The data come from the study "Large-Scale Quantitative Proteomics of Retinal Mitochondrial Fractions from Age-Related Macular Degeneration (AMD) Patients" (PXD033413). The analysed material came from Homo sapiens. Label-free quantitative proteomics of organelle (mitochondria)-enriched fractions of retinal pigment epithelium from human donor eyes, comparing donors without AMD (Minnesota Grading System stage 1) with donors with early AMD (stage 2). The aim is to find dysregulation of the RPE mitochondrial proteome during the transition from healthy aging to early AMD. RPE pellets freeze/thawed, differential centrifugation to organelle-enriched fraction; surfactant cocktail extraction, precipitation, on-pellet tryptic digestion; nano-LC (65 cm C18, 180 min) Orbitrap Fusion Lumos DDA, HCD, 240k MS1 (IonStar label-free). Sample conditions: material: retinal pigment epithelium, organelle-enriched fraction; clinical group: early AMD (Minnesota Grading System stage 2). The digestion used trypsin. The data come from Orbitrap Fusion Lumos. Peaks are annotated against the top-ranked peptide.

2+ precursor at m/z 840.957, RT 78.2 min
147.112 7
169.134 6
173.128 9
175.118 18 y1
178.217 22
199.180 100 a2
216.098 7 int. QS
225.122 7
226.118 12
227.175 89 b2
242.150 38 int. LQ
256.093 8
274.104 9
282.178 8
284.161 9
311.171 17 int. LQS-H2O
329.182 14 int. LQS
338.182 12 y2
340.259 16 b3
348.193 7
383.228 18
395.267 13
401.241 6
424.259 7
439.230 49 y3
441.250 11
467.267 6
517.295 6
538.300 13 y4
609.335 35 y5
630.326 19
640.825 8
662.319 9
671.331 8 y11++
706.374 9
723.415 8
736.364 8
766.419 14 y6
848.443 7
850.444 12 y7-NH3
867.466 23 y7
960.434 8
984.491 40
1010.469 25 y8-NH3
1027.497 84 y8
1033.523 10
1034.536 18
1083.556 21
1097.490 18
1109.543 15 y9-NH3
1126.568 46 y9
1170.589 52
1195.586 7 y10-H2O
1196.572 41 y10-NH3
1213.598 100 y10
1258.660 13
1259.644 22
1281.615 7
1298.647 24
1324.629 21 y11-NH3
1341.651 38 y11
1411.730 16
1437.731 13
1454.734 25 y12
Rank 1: LILQSVC[+57.0215]TR[+0.9840]AVTYR
Posterior probability: 0.90
Modified residues: carbamidomethylation on C7 and citrullination on R9; Elemental formula: C73H125N21O22S; Explained intensity: 63%; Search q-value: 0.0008; Source protein: Integrin beta-8 (ITGB8, P26012); Protein positions: 732-745; Taxon: Homo sapiens; Neutral mass: 1679.899 Da